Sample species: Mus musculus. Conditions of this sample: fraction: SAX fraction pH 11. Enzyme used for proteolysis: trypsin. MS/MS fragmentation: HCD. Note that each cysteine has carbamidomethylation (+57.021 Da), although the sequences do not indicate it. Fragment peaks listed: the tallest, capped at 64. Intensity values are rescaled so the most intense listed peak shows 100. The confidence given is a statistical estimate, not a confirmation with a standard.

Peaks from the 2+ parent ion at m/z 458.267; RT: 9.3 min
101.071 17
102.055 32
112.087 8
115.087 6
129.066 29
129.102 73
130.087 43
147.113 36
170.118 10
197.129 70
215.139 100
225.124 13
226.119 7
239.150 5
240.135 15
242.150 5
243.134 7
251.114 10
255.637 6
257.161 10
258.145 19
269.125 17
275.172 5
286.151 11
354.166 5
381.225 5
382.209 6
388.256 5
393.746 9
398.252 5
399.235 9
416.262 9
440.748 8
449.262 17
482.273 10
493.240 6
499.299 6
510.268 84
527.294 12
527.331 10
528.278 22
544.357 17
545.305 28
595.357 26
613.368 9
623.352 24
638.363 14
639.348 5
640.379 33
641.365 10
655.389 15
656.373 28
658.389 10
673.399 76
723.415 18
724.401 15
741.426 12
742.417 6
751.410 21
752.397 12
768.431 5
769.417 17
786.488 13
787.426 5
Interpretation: EIERLQK [0.98]
Modifications: none | Calculated mass: 914.5185 Da | Backbone bonds with an ion: 6 of 6 | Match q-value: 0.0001 | Neutral mass: 914.519 Da
Interpreted peaks: 101.071 [immonium Q]; 102.055 [a1]; 112.087 [immonium R-NH3]; 129.102 [y1-H2O]; 130.087 [y1-NH3]; 147.113 [y1]; 215.139 [a2]; 225.124 [b2-H2O]; 242.150 [LQ internal]; 243.134 [b2]; 255.637 [b4-H2O^2+]; 257.161 [y2-H2O]; 258.145 [y2-NH3]; 275.172 [y2]; 286.151 [ER internal]; 354.166 [b3-H2O]; 381.225 [IER-H2O internal]; 388.256 [y3]; 393.746 [y6^2+]; 398.252 [RLQ internal]; 399.235 [IER internal]; 449.262 [parent-H2O^2+]; 510.268 [b4-H2O]; 527.294 [ERLQ internal]; 527.331 [y4-NH3]; 528.278 [b4]; 544.357 [y4]; 613.368 [a5]; 623.352 [b5-H2O]; 641.365 [b5]; 655.389 [y5-H2O]; 656.373 [y5-NH3]; 673.399 [y5]; 741.426 [a6]; 751.410 [b6-H2O]; 752.397 [b6-NH3]; 769.417 [b6]; 786.488 [y6]